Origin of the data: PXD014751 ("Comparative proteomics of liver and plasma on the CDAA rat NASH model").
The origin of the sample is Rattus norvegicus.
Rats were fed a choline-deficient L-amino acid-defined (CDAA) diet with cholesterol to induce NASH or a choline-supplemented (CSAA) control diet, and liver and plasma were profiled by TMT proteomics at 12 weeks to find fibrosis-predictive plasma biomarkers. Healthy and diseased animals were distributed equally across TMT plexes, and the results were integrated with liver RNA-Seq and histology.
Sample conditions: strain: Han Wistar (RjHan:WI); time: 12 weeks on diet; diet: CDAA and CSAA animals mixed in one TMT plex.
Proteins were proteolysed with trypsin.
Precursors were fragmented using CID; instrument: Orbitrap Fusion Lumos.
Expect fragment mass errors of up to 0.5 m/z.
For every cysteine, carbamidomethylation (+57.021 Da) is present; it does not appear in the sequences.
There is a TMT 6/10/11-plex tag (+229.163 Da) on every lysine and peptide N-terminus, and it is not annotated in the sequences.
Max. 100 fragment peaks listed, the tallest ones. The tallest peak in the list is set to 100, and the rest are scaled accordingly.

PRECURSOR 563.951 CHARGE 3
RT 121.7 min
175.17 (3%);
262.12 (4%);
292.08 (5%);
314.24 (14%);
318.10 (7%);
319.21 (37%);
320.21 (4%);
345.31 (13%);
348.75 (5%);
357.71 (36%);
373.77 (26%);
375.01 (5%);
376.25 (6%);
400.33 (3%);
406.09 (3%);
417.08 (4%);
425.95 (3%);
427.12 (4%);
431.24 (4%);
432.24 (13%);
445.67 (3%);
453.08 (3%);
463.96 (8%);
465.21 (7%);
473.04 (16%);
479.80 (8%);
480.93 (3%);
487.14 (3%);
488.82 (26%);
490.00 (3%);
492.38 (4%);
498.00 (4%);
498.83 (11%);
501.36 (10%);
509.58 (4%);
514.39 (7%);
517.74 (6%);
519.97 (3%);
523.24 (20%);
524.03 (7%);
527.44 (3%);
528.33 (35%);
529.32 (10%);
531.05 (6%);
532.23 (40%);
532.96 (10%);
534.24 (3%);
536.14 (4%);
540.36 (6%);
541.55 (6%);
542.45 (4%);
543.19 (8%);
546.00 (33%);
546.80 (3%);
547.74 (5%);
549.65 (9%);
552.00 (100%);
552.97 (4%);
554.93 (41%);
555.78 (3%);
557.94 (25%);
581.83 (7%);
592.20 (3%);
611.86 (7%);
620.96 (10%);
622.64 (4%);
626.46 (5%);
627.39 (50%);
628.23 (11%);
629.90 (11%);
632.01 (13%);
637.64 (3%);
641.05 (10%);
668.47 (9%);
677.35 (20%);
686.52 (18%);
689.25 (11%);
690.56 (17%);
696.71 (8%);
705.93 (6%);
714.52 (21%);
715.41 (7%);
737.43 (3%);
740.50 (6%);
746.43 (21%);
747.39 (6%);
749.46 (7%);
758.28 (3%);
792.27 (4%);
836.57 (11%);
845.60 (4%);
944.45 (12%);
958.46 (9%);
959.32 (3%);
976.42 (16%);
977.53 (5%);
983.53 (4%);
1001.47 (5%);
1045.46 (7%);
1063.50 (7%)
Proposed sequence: GIQVSN[Deamidated]DGPCLGSR - 0.98
PTMs: deamidation on N6
Monoisotopic mass: 1688.8355 Da
Intensity explained: 54%
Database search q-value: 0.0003
Species: Rattus norvegicus
Order not fixed by the main ion series: G1-I2
Fragment assignments: 175.17: y(1)+, 262.12: y(2)+, 314.24: b(4)++, 319.21: y(3)+, 345.31: y(6)++, 357.71: b(5)++, 373.77: y(7)++, 400.33: b(2)+, 431.24: y(8)++, 432.24: y(4)+, 473.04: b(7)++, 488.82: y(9)++, 501.36: b(8)++, 523.24: y(10)-H2O++, 528.33: b(3)+, 529.32: b(3)+ iso1, 532.23: y(10)++, 549.65: b(9)++, 557.94: precursor-H2O+++, 581.83: y(11)++, 592.20: y(5)+, 620.96: b(10)-H2O++, 627.39: b(4)+, 628.23: b(4)+ iso1, 629.90: b(10)++, 677.35: b(11)-H2O++, 686.52: b(11)++, 689.25: y(6)+, 714.52: b(5)+, 715.41: b(5)+ iso1, 746.43: y(7)+, 747.39: y(7)+ iso1, 944.45: b(7)+, 976.42: y(9)+, 977.53: y(9)+ iso1, 983.53: b(8)-H2O+, 1001.47: b(8)+, 1063.50: y(10)+